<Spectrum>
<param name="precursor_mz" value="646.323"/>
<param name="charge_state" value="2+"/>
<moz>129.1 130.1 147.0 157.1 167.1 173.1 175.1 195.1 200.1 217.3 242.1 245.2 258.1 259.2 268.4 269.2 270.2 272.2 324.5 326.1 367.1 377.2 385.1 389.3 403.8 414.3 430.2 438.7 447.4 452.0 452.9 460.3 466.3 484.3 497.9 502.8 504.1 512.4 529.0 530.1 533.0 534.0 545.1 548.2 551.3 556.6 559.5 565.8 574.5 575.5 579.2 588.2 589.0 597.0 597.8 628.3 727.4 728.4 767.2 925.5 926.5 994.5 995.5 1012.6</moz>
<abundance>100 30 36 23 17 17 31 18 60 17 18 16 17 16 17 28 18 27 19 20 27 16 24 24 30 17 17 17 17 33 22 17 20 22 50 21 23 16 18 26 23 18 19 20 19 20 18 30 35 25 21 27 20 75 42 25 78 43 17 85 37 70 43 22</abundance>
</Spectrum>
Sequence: AKS(+79.97)PTPSLSPAR (near certain)
Modifications: phosphorylation on S3
Protein match: Serine/arginine repetitive matrix protein 1 (Srrm1, Q52KI8)
Species: Mus musculus
Matched peaks: 925.5: y9, 727.4: y7, 597.0: parent-H3PO4++, 994.5: y10-H3PO4, 200.1: b2, 497.9: y10-H3PO4++, 728.4: y7 iso1, 995.5: y10-H3PO4 iso1, 926.5: y9 iso1, 175.1: y1, 269.2: b3-H3PO4, 367.1: b3, 157.1: y1-H2O, 548.2: b5-NH3, 430.2: y4

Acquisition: Organism(s): Mus musculus. Mass spectrometer: Orbitrap Fusion Lumos. Expect fragment mass errors of up to 0.5 m/z.